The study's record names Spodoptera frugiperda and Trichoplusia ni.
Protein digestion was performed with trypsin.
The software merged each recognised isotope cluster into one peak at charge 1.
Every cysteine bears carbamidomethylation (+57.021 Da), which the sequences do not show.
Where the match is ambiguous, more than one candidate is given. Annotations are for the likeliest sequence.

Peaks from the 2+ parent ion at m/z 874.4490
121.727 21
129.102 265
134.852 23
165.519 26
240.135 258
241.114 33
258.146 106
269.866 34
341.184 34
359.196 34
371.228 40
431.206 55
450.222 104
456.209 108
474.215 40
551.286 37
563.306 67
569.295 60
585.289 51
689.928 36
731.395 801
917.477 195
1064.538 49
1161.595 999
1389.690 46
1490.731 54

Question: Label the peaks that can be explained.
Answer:
- y4, 450.222
- y5 +L, 563.306
- y7 +PA, 731.395
- y8 +W, 917.477
- y9 +F, 1064.538
- y10 +P, 1161.595
- y12 +DL, 1389.690
- y13 +T, 1490.731
- b2 +EK, 258.146
- b3 +T, 359.196
- b4 +D, 474.215
- y1-H2O, 129.102
- b2-H2O, 240.135
- b2-NH3, 241.114
- b3-H2O, 341.184
- b4-H2O, 456.209
- b5-H2O, 569.295
- int PFW, 431.206
- int PALTSD, 585.289

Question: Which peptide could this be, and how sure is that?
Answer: EKTDLPFWPALTSDK
Match confidence: 0.99

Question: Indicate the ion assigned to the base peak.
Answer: m/z 1161.595 is identified as y10, representing the last 10 residues (PFWPALTSDK), charge 1+.

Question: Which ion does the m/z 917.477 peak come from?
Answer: m/z 917.477 is due to y8, that is, the last 8 residues (WPALTSDK), charge 1+.